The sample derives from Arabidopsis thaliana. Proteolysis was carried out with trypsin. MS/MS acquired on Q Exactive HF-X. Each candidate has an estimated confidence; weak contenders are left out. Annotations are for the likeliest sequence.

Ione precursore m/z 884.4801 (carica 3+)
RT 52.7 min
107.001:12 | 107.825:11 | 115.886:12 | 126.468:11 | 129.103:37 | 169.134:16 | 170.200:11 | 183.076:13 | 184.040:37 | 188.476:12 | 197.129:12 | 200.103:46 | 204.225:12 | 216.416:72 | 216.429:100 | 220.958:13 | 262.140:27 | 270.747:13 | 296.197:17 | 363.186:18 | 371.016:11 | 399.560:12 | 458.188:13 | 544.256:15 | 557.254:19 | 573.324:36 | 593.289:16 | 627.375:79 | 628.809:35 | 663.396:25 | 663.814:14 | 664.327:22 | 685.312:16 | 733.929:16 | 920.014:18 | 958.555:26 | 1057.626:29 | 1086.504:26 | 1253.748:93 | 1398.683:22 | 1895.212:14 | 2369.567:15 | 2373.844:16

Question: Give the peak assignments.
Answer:
mz,ion
129.103,y1-H2O
169.134,int. PV-CO
183.076,b2-NH3
197.129,int. PV
200.103,b2
262.140,y2
296.197,int. PVV
363.186,y3
458.188,b4
557.254,b5
573.324,y5
593.289,b11(2+)
627.375,y11(2+)
628.809,b12(2+)
664.327,b13(2+)
685.312,b6
733.929,y14(2+)
920.014,y18(2+)
958.555,y8
1057.626,y9
1086.504,b10
1253.748,y11
1398.683,b14

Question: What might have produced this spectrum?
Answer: AQEEVQKSADVAAAPVVKEKPITDK
Reliability: 99%
Other candidates: none

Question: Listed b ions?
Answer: b2, b4, b5, b6, b10, b11, b12, b13 and b14.

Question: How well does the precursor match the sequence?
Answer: The expected m/z is 884.4799, making the error +0.3 ppm.

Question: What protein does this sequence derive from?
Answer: Patellin-1 (PATL1, Q56WK6), residues 2 to 26; the same sequence is also encoded elsewhere (other genes: 2).

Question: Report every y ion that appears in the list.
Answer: y2, y3, y5, y8, y9, y11, y14 and y18.